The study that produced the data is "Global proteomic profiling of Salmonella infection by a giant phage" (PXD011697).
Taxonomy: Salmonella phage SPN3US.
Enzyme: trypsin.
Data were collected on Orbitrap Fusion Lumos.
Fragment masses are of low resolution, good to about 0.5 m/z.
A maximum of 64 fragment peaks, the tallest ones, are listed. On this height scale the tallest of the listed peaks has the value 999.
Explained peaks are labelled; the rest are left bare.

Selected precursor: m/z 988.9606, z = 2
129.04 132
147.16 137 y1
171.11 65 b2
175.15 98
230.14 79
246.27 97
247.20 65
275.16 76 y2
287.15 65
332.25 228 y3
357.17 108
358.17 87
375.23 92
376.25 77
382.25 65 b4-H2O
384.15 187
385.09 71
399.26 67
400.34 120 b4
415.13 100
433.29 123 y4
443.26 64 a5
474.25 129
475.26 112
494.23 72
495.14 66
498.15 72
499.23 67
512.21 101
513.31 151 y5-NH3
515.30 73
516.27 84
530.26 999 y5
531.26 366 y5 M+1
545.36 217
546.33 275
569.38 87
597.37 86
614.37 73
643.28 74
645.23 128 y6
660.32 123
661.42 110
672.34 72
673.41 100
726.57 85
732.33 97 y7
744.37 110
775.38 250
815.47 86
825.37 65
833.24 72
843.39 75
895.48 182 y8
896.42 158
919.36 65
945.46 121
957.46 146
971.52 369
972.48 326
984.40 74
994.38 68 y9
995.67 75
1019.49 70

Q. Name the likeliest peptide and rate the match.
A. LGTQANNM(+15.99)HVYSDPTGQK (99%)

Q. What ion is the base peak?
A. m/z 530.26, ion y5, the last 5 residues (PTGQK), charge 1+.

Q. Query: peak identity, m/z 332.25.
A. m/z 332.25 = y3; the last 3 residues (GQK), charge 1+.

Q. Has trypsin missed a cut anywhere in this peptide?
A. No.